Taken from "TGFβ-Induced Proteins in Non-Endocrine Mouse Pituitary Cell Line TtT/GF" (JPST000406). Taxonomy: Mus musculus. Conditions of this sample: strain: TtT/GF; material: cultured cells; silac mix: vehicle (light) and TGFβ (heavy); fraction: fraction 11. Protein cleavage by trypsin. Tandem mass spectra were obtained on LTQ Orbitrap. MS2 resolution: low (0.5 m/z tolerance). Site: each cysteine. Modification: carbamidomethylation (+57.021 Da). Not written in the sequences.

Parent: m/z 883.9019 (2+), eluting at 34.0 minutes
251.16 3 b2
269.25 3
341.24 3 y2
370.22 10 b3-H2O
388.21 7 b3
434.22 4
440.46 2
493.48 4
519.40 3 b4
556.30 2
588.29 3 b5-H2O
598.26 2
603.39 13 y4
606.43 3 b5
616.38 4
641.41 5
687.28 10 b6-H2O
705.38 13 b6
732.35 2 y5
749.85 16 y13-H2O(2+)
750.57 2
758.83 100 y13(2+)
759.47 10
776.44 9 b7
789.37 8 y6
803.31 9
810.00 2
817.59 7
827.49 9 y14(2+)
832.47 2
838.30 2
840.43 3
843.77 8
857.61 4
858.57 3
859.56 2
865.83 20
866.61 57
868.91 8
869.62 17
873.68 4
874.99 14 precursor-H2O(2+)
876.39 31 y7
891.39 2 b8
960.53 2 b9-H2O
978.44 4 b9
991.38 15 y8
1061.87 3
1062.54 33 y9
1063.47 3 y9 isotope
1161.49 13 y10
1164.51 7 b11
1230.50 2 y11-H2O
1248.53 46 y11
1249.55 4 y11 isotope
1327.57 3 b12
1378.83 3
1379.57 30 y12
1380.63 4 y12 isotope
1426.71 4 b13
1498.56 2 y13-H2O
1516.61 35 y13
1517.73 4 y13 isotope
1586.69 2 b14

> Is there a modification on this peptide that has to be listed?
Yes, report a heavy SILAC label on R15.

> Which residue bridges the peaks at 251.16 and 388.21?
The gap amounts to 137.05; the matching residue is histidine (H) at residue mass 137.06.

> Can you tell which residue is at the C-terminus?
Arginine [R].

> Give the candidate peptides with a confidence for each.
LHHMSVADSGEYVCR(+6) - 99%

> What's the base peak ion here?
The signal at m/z 758.83 is annotated y13(2+): the last 13 residues (HMSVADSGEYVCR), charge 2+.